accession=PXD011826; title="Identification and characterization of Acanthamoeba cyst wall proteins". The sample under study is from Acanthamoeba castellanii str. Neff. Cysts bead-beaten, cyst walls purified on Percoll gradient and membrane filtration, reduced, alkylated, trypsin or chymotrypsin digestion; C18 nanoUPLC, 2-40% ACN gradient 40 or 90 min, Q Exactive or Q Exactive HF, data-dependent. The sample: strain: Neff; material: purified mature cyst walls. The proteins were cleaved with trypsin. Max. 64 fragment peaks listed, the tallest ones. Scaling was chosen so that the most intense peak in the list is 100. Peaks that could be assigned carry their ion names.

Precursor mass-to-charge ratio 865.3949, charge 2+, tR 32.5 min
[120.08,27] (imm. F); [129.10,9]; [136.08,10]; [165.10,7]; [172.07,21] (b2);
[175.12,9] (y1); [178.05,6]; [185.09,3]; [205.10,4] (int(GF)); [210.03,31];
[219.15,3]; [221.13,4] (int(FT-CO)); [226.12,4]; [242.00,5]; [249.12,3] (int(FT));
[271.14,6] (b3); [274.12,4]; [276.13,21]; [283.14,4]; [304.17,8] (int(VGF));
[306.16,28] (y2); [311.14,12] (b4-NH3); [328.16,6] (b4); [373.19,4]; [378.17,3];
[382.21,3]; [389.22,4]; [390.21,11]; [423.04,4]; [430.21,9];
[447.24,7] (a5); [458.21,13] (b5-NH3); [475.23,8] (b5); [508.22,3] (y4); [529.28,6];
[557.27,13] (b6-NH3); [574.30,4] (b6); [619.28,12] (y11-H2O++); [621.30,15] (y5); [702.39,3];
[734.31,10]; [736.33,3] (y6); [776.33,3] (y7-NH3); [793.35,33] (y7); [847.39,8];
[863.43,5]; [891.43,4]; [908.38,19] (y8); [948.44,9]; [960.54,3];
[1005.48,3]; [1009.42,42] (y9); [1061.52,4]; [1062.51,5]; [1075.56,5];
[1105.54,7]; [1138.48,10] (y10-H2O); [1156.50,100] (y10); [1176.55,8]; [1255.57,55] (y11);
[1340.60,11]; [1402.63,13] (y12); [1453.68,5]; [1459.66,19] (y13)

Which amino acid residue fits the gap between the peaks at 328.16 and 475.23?
The residue matching the gap of 147.07 is phenylalanine (F), residue mass 147.07.

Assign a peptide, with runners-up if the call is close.
1) GNVGFVFTN[Deamidated]GDLSDMR 98%

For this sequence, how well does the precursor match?
Expected m/z 865.3961; deviation -1.4 ppm.

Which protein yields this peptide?
Ribosomal protein L10, putative (ACA1_271380, L8GPQ3), residues 85 to 100.

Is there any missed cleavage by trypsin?
Zero.